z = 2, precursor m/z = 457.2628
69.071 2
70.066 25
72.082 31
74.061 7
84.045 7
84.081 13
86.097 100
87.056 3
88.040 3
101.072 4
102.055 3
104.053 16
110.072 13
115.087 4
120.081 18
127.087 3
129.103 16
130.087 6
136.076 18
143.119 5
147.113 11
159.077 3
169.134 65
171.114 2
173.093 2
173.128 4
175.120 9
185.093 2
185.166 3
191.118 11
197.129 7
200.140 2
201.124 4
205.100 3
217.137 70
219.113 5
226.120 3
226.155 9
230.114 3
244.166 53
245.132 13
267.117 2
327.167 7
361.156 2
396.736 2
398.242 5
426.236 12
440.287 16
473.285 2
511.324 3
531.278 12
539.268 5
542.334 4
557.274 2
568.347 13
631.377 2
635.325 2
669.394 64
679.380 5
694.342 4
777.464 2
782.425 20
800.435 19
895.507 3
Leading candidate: IMTGAPVPK [very high, 99%]
Modified residues: none
Molecular formula: C41H72N10O11S
Error: +0.8 ppm
Bond coverage: 7 of 8
Fragment assignments: y1 +K 147.11, y2 +P 244.17, y4 +PV 440.29, y5 +A 511.32, y6 +G 568.35, y7 +T 669.39, y8 +M 800.44, b2 +IM 245.13, y1-18 129.10, y1-17 130.09, y2-18 226.16, y8-18 782.43, a2 217.14, int TG 159.08, int PV-28 169.13, int PV 197.13, int GAP 226.12, int TGA 230.11, int TGAP 327.17, int MTGA 361.16, immonium P 70.07, immonium V 72.08, immonium T 74.06, immonium K-17 84.08, immonium L/I 86.10, immonium M 104.05

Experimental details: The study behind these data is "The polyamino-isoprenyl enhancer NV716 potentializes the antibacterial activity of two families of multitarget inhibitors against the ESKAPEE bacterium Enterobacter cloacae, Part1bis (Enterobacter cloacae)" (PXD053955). The sample originates from Enterobacter cloacae. Sample details: strain: ATCC 23355; material: cell lysate; extract: streptavidin enrichment of click-labelled proteins. Digestion was done with trypsin. The spectra were recorded on Q Exactive Plus. Peaks come from MaxQuant's processed lists, in which most multiply charged fragments are given as 1+.